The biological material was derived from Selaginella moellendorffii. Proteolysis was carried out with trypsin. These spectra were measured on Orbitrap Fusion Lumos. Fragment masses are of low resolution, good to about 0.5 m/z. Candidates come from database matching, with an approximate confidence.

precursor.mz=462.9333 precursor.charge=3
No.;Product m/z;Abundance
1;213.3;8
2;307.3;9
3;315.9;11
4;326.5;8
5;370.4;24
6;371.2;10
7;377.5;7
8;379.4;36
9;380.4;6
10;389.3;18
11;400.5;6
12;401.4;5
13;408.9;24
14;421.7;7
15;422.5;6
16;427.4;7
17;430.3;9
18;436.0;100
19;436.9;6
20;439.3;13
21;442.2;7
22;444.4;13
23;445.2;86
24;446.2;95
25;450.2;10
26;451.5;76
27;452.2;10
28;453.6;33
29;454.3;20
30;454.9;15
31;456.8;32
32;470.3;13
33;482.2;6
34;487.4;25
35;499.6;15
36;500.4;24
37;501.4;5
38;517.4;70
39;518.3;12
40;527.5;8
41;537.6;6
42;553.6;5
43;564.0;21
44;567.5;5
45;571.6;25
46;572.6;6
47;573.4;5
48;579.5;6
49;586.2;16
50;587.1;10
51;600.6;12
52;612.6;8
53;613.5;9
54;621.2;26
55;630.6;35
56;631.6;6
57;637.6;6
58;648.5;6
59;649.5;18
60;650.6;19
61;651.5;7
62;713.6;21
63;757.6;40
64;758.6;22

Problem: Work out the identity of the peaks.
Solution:
- 389.3: y3 +QNK
- 517.4: y4 +Q
- 630.6: y5 +L
- 315.9: y5(2+)
- 408.9: y6(2+) +W
- 571.6: b5
- 757.6: b6 +W
- 379.4: b6(2+)
- 436.0: b7(2+) +L
- 564.0: b9(2+) +QQ
- 621.2: b10(2+) +N
- 613.5: y5-NH3
- 370.4: b6-H2O(2+)
- 518.3: y4 iso1
- 572.6: b5 iso1
- 631.6: y5 iso1
- 758.6: b6 iso1

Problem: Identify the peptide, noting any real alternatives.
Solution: RTIVTWLQQNK
P(correct): 99%
Runners-up: n/a

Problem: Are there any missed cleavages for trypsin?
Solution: It contains 1, located after R1.

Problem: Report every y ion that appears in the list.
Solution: y3, y4, y5 and y6.

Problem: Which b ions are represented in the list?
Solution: b5, b6, b7, b9 and b10.